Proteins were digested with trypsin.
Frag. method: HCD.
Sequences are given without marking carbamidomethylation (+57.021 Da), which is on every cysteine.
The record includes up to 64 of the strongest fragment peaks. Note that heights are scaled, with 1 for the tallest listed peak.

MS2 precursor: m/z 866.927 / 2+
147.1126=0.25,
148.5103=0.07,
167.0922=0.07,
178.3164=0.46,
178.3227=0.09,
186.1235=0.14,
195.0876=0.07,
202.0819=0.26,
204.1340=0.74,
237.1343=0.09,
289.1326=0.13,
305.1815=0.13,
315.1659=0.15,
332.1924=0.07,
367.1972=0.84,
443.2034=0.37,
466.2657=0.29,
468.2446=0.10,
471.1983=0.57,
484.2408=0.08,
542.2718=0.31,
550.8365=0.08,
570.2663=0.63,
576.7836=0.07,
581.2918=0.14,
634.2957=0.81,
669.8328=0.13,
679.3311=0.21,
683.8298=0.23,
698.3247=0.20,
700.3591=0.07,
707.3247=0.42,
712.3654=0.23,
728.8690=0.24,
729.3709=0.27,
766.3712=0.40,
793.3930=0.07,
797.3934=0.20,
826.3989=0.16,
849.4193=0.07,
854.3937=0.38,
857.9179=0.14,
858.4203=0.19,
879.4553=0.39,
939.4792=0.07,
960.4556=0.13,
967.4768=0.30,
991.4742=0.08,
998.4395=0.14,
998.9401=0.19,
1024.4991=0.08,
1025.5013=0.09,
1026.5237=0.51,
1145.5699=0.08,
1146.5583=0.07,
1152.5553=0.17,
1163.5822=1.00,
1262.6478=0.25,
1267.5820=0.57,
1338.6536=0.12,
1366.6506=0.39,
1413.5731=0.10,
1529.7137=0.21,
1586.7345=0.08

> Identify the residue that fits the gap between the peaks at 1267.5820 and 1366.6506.
Taking the difference yields 99.0686, in agreement with valine (V), residue mass 99.0684.

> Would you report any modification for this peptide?
Nope.

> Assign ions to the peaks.
147.1126 [y1+ +K], 204.1340 [y2+ +G], 367.1972 [y3+ +Y], 466.2657 [y4+ +V], 581.2918 [y5+ +D], 766.3712 [y7+ +GQ], 879.4553 [y8+ +L], 1026.5237 [y9+ +F], 1163.5822 [y10+ +H], 1262.6478 [y11+ +V], 700.3591 [y12++ +H], 728.8690 [y13++ +G], 793.3930 [y14++ +E], 471.1983 [b4+], 570.2663 [b5+ +V], 707.3247 [b6+ +H], 854.3937 [b7+ +F], 967.4768 [b8+ +L], 484.2408 [b8++], 1024.4991 [b9+ +G], 1152.5553 [b10+ +Q], 576.7836 [b10++], 1267.5820 [b11+ +D], 634.2957 [b11++], 1366.6506 [b12+ +V], 683.8298 [b12++], 1529.7137 [b13+ +Y], 1586.7345 [b14+ +G], 186.1235 [y2-H2O+], 1145.5699 [y10-H2O+], 1146.5583 [y10-NH3+], 443.2034 [a4+], 542.2718 [a5+], 679.3311 [a6+], 826.3989 [a7+], 939.4792 [a8+], 1338.6536 [a12+], 857.9179 [parent-H2O++], 167.0922 [int(GH-CO)], 195.0876 [int(GH)], 237.1343 [int(HV)], 729.3709 [y13++ iso1], 858.4203 [parent-H2O++ iso1], 1025.5013 [b9+ iso1]

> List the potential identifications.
{"FEGHVHFLGQDVYGK": "99%"}
Apparently also in the isolation window: SNLCKPLGTDVCNECHPFYTGK [z=3] - 202.0819 [b2+], 305.1815 [y3+], 315.1659 [b3+], 468.2446 [y4+], 712.3654 [y6+], 849.4193 [y7+]